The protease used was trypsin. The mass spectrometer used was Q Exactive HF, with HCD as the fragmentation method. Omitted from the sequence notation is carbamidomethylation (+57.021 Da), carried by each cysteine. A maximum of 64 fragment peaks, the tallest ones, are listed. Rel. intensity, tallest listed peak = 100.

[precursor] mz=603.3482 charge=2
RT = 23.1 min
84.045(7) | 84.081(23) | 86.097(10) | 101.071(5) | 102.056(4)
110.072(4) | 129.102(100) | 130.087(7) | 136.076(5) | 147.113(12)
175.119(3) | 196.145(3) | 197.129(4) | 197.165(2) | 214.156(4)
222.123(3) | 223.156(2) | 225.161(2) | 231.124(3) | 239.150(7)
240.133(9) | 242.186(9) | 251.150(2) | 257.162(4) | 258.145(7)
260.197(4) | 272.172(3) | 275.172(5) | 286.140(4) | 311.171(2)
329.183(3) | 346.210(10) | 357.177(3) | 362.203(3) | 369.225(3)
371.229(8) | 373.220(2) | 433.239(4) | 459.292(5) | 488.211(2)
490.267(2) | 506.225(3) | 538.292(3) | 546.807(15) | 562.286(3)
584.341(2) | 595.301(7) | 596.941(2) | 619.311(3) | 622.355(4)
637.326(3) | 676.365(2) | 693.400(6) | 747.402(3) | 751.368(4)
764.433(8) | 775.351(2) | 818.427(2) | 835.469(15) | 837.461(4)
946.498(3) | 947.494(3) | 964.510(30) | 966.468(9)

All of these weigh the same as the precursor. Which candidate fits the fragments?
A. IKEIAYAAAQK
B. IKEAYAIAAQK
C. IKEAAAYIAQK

The peptide is IKEAAAYIAQK (C).

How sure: confident, 99%
What each peak is: {"147.113": "y1", "275.172": "y2", "346.210": "y3", "459.292": "y4", "622.355": "y5", "693.400": "y6", "764.433": "y7", "835.469": "y8", "964.510": "y9", "546.807": "y10²⁺", "242.186": "b2", "371.229": "b3", "584.341": "b6", "747.402": "b7", "129.102": "y1-H2O", "130.087": "y1-NH3", "257.162": "y2-H2O", "258.145": "y2-NH3", "329.183": "y3-NH3", "676.365": "y6-NH3", "946.498": "y9-H2O", "947.494": "y9-NH3", "538.292": "y10-NH3²⁺", "225.161": "b2-NH3", "84.045": "imm. E-H2O", "84.081": "imm. K-NH3", "86.097": "imm. L/I", "101.071": "imm. Q", "102.056": "imm. E", "136.076": "imm. Y"}